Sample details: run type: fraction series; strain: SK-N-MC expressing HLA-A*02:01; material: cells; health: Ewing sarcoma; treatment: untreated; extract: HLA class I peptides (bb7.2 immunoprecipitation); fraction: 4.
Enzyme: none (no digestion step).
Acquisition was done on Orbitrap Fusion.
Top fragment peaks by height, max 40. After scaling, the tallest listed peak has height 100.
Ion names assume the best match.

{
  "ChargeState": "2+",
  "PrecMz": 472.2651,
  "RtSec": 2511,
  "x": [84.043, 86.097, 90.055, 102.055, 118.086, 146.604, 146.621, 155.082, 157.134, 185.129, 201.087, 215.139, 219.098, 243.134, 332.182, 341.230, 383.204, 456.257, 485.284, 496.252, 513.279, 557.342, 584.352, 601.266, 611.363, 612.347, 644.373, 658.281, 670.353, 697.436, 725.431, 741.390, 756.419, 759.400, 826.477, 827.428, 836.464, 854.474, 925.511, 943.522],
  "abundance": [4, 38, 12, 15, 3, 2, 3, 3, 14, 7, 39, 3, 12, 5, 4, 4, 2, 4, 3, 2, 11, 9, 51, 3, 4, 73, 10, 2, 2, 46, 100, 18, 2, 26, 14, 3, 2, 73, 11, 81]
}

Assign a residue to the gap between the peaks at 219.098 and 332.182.
With a residue mass of 113.084, leucine or isoleucine (L/I) matches the gap of 113.084.

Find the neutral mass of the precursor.
Using (m/z − 1.00728) × 2, the mass is 942.516 Da.

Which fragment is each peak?
y1 90.055 | y2 219.098 | y3 332.182 | y7 759.400 | b2 185.129 | b3 341.230 | b4 456.257 | b5 513.279 | b6 612.347 | b7 725.431 | b8 854.474 | y2-H2O 201.087 | y7-H2O 741.390 | b5-NH3 496.252 | b8-H2O 836.464 | a2 157.134 | a5 485.284 | a6 584.352 | a7 697.436 | a8 826.477 | precursor 943.522 | int IE-CO 215.139 | int IE 243.134 | imm(L/I) 86.097 | imm(E) 102.055

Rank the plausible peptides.
AIRDGVIEA
Chance of being right: 0.99
Other possibilities: none